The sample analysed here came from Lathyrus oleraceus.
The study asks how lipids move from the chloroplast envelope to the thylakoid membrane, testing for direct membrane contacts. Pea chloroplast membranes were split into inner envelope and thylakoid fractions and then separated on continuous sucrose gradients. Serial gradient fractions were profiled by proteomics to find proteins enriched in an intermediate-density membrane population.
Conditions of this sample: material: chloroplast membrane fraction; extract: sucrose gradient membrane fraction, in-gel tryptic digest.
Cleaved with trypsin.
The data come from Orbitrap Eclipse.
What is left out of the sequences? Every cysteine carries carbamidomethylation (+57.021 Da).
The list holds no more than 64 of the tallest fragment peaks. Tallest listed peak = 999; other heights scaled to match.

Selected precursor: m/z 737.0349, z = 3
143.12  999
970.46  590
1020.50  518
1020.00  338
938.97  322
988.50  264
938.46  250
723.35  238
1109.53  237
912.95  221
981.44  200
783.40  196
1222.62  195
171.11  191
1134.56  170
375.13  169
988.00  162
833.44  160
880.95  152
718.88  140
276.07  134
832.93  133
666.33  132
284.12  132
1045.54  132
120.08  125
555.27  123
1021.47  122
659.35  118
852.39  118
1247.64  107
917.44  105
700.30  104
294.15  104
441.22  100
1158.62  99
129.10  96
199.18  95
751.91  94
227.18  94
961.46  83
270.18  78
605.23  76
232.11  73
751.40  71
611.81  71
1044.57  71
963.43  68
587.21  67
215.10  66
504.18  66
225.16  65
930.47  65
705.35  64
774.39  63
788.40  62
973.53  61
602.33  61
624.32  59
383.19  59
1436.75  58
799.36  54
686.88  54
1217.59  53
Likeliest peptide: GIVDCVQ(deam)TIIKEEGPGAFM(ox)K (almost certain)
PTMs: deamidation on Q7 and oxidation on M19; Formula: C96H157N23O32S2; Theoretical neutral mass: 2208.0806 Da; Error: +1.0 ppm; Matched intensity: 87%; Bonds covered: 14 of 19; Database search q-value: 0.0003; Protein match: S-adenosylmethionine carrier 1 (KIW84_071365, A0A9D4ZUQ4); Position in protein: 260-279; Taxon: Pisum sativum
Interpreted peaks: 294.15 y2+ +M(ox)K, 441.22 y3+ +F, 666.33 y6+ +PGA, 723.35 y7+ +G, 852.39 y8+ +E, 981.44 y9+ +E, 1109.53 y10+ +K, 555.27 y10++, 1222.62 y11+ +I, 611.81 y11++, 1436.75 y13+ +TI, 718.88 y13++, 783.40 y14++ +Q(deam), 832.93 y15++ +V, 912.95 y16++ +C, 970.46 y17++ +D, 1020.00 y18++ +V, 171.11 b2+ +GI, 270.18 b3+ +V, 129.10 y1-H2O+, 602.33 y6-CH4SO+, 788.40 y8-CH4SO+, 917.44 y9-CH4SO+, 963.43 y9-H2O+, 1045.54 y10-CH4SO+, 1158.62 y11-CH4SO+, 659.35 y12-H2O++, 686.88 y13-CH4SO++, 751.40 y14-CH4SO++, 774.39 y14-H2O++, 880.95 y16-CH4SO++, 938.46 y17-CH4SO++, 961.46 y17-H2O++, 988.00 y18-CH4SO++, 143.12 a2+, 199.18 II-CO internal, 215.10 VD internal, 227.18 II internal, 276.07 DC internal, 284.12 EGP internal, 375.13 VDC internal, 504.18 DCVQ(deam) internal, 120.08 F immonium, 751.91 y14-CH4SO++ isotope, 833.44 y15++ isotope, 938.97 y17-CH4SO++ isotope, 988.50 y18-CH4SO++ isotope, 1020.50 y18++ isotope